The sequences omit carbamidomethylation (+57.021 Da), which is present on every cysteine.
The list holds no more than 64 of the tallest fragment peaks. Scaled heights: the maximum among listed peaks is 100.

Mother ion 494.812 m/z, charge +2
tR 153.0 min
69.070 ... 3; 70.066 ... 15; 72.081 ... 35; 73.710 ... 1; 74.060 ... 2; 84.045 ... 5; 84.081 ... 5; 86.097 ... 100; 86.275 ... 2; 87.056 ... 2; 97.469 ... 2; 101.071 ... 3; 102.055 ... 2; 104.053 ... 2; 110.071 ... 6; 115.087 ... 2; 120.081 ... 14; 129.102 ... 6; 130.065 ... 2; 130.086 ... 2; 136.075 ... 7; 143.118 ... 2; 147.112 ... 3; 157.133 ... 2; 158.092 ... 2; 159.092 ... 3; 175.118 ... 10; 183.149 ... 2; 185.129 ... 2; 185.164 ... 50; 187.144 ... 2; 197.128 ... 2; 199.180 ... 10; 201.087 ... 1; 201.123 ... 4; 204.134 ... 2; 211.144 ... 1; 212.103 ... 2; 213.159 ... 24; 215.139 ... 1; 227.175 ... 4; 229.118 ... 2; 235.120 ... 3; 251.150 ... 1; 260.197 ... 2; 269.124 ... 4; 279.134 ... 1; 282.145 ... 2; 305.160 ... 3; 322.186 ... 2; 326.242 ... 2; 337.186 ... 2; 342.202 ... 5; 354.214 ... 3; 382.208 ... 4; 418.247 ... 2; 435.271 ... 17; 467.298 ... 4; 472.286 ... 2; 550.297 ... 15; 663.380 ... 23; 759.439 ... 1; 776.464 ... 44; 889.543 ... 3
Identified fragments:
72.081,imm(V)
86.097,imm(L/I)
120.081,imm(F)
158.092,y1-NH3
175.118,y1
185.164,a2
199.180,internal-II-CO
201.123,internal-LD-CO
213.159,b2
227.175,internal-II
229.118,internal-LD
305.160,y2-NH3
322.186,y2
326.242,b3
342.202,internal-ILD
418.247,y3-NH3
435.271,y3
550.297,y4
663.380,y5
759.439,y6-NH3
776.464,y6
889.543,y7
ID: VIILDLFR
Confidence: 99%
PTMs: none
Matched intensity: 75%
Precursor neutral mass: 987.609 Da
Order taken from the database: none

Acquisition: Derived from Mus musculus. Conditions of this sample: genotype: wild type. The proteins underwent trypsin digestion. Instrument: Q Exactive Plus, HCD.